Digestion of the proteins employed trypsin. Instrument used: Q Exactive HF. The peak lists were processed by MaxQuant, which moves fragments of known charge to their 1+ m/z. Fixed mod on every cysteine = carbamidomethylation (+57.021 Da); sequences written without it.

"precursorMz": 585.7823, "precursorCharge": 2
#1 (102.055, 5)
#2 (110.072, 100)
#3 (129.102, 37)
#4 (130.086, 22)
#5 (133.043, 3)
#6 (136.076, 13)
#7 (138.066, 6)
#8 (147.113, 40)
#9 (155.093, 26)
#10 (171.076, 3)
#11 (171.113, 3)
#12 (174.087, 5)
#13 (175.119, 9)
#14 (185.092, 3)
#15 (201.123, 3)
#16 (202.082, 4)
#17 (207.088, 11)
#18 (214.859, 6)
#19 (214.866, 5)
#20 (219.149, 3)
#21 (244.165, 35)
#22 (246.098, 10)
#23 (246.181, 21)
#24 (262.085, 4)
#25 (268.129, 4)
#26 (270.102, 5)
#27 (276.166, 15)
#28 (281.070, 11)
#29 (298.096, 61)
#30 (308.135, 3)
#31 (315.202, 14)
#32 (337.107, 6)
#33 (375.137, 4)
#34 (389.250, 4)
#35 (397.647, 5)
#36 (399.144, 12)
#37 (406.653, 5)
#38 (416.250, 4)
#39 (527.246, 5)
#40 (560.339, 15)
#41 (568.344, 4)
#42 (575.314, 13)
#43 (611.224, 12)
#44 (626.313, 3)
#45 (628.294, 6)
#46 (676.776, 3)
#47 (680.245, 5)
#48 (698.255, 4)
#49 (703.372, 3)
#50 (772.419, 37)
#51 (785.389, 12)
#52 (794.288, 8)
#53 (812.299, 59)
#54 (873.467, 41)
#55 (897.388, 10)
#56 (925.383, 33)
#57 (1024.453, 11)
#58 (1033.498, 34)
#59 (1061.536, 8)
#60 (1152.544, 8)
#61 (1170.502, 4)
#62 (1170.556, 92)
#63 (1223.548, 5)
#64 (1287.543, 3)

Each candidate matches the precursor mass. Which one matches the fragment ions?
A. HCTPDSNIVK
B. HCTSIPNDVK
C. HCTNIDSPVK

Answer: A
Matched b and y ions per candidate: 14 for A, 9 for B and 9 for C.

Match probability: 99%
Explained peaks: 110.072 [imm H]; 129.102 [y1-H2O+]; 130.086 [y1-NH3+]; 133.043 [imm C(cam)]; 147.113 [y1+]; 174.087 [internal SN-CO]; 202.082 [internal SN]; 246.181 [y2+]; 262.085 [internal CT]; 270.102 [a2+]; 298.096 [b2+]; 397.647 [b7-H2O++]; 399.144 [b3+]; 406.653 [b7++]; 527.246 [internal PDSNI]; 560.339 [y5+]; 611.224 [b5+]; 626.313 [internal PDSNIV]; 680.245 [b6-H2O+]; 698.255 [b6+]; 772.419 [y7+]; 794.288 [b7-H2O+]; 812.299 [b7+]; 873.467 [y8+]; 897.388 [a8+]; 925.383 [b8+]; 1024.453 [b9+]; 1033.498 [y9+]; 1170.556 [prec+]